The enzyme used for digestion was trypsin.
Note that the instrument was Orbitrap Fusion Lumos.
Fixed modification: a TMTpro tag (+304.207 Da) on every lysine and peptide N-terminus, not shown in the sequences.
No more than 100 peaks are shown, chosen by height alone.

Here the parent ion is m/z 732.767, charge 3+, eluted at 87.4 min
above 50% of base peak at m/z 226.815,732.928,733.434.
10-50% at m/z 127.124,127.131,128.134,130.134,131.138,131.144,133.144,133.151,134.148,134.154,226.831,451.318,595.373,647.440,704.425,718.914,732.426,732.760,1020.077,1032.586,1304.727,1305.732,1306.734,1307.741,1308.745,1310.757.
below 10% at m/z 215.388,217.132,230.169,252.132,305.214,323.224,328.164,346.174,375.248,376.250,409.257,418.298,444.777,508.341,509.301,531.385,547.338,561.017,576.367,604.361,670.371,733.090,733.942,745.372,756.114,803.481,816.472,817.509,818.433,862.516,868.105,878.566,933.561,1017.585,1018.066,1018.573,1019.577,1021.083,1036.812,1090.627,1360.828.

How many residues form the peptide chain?
Number of residues: 15.

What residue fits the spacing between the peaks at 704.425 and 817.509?
The gap comes to 113.084. The residue that fits is leucine or isoleucine (L/I), residue mass 113.084.

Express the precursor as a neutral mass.
2195.279 Da, which is the difference m/z − 1.00728 multiplied by 3.

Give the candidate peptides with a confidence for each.
1) ISAQLAEFVANTPVK, 0.99

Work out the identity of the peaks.
451.318,y1 +K
647.440,y3 +PV
933.561,y6 +ANT
418.298,b1 +I
576.367,b3 +SA
704.425,b4 +Q
817.509,b5 +L
1017.585,b7 +AE
305.214,whole tag
127.124,tag reporter
127.131,tag reporter
128.134,tag reporter
130.134,tag reporter
131.138,tag reporter
131.144,tag reporter
133.144,tag reporter
133.151,tag reporter
134.148,tag reporter
134.154,tag reporter